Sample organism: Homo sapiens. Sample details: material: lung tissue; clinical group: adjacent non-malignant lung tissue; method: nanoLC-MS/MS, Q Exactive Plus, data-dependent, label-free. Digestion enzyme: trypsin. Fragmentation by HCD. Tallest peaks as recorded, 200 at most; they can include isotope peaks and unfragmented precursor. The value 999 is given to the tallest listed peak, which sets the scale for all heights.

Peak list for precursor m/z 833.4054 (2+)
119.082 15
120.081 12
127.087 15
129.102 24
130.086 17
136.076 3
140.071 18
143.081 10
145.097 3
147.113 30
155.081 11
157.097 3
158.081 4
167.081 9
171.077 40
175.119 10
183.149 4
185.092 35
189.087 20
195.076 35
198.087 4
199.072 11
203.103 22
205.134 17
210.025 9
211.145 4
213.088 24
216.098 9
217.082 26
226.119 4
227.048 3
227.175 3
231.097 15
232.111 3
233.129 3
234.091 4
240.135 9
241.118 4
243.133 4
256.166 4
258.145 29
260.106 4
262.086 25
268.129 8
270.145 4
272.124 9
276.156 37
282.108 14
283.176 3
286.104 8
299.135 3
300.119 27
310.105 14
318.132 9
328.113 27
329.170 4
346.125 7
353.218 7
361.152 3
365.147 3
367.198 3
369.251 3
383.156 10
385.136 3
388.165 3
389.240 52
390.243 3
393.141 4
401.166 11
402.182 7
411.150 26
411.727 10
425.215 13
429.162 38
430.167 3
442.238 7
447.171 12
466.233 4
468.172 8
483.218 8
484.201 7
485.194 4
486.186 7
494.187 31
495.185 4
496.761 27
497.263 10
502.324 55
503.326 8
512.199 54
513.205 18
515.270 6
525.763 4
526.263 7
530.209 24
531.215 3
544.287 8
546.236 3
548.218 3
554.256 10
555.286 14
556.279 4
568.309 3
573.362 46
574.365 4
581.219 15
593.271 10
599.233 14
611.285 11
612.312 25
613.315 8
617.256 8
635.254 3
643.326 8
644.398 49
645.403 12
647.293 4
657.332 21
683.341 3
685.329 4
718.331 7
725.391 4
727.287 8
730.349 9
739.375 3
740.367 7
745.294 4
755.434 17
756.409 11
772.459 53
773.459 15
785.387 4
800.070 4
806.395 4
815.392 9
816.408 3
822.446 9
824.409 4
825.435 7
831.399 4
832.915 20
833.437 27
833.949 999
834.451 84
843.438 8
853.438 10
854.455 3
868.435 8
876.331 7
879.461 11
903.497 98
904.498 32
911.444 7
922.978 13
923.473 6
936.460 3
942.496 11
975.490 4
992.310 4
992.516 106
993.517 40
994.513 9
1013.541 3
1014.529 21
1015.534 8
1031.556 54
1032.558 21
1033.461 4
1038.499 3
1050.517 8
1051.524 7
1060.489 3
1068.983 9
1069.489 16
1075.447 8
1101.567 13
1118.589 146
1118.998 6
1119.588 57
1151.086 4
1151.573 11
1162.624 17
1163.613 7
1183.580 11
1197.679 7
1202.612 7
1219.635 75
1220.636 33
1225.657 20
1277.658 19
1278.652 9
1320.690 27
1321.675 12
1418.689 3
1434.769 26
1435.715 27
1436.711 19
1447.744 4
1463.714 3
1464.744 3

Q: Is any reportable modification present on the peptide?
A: Yep: deamidation on N3.

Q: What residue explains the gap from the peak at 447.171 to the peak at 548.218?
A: Peak-to-peak difference 101.047; matches threonine (T), residue mass 101.048.

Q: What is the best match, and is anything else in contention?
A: ETN[Deamidated]TTSQMQAALLEK
Match confidence: 0.99

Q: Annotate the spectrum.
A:
129.10 → y1-H2O
130.09 → y1-NH3
143.08 → AA internal
147.11 → y1
171.08 → TS-H2O internal
189.09 → TS internal
198.09 → SQ-H2O internal
199.07 → TN[Deamidated]-H2O internal
203.10 → a2
213.09 → b2-H2O
216.10 → SQ internal
217.08 → TN[Deamidated] internal
227.18 → LL internal
231.10 → b2
232.11 → QM-CO internal
243.13 → LE internal
256.17 → AAL internal
258.15 → y2-H2O
260.11 → QM internal
276.16 → y2
318.13 → a3
328.11 → b3-H2O
346.13 → b3
369.25 → AALL internal
388.17 → QMQ internal
389.24 → y3
390.24 → y3+i
402.18 → MQAA internal
429.16 → b4-H2O
430.17 → b4-H2O+i
447.17 → b4
502.32 → y4
503.33 → y4+i
530.21 → b5-H2O
531.22 → b5-H2O+i
548.22 → b5
573.36 → y5
574.37 → y5+i
635.25 → b6
644.40 → y6
645.40 → y6+i
745.29 → b7-H2O
755.43 → y7-NH3
772.46 → y7
773.46 → y7+i
903.50 → y8
904.50 → y8+i
1013.54 → y9-H2O
1014.53 → y9-NH3
1015.53 → y9-NH3+i
1031.56 → y9
1032.56 → y9+i
1075.45 → b10-H2O
1101.57 → y10-NH3
1118.59 → y10
1119.59 → y10+i
1202.61 → y11-NH3
1219.64 → y11
1220.64 → y11+i
1320.69 → y12
1418.69 → y13-NH3
1435.72 → y13
1436.71 → y13+i

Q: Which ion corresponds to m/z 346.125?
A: Peak m/z 346.125 -> b3: the first 3 residues (ETN), charge 1+.

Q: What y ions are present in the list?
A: y1, y2, y3, y4, y5, y6, y7, y8, y9, y10, y11, y12 and y13.

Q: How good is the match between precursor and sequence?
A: Compared with the calculated m/z (833.4036), the error amounts to +2.1 ppm.

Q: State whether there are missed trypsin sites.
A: Missed sites: 0.